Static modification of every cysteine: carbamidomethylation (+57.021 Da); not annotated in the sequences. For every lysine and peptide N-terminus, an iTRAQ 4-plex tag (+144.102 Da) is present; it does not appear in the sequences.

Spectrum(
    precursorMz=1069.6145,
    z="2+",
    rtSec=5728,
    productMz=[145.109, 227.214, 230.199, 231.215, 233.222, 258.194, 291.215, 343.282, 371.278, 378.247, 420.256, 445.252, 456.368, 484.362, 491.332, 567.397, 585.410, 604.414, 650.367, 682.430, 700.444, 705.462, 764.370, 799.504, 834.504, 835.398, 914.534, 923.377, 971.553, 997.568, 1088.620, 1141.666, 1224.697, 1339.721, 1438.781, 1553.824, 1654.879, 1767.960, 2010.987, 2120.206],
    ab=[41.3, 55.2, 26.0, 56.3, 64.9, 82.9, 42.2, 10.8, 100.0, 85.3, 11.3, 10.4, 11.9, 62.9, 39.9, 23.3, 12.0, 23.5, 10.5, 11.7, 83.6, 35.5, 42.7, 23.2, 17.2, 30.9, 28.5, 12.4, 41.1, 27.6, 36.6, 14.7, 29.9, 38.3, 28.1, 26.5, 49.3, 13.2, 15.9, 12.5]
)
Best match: LIITDVDGVAYETLISK (99%)
Formula: C92[13C]6H164N20[15N]2O30
Bonds covered: 15 of 16
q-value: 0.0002
Taxon: Neisseria gonorrhoeae
Precursor neutral mass: 2137.214 Da
Peaks accounted for: intact tag = 145.109, a1 = 230.199, b1 = 258.194, y1 = 291.215, a2 = 343.282, b2 = 371.278, y2 = 378.247, a3 = 456.368, b3 = 484.362, y3 = 491.332, b4-H2O = 567.397, b4 = 585.410, y4 = 604.414, b5-H2O = 682.430, b5 = 700.444, y5 = 705.462, b6 = 799.504, y6 = 834.504, b7 = 914.534, b8 = 971.553, y7 = 997.568, b10 = 1141.666, y10 = 1224.697, y11 = 1339.721, y12 = 1438.781, y13 = 1553.824, y14 = 1654.879, y15 = 1767.960

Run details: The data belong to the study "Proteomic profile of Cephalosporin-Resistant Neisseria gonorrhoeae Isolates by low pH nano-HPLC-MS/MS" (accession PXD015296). Sampled organism(s): Neisseria gonorrhoeae. Sample conditions: material: cells; medium: GC agar; time: 20 h growth; extract: whole-cell lysate, tryptic peptides; itraq channels: reference strain ATCC 49226 (114) and three cephalosporin-resistant clinical isolates (115, 116, 117). Proteins were proteolysed with trypsin. Data were collected on Q Exactive.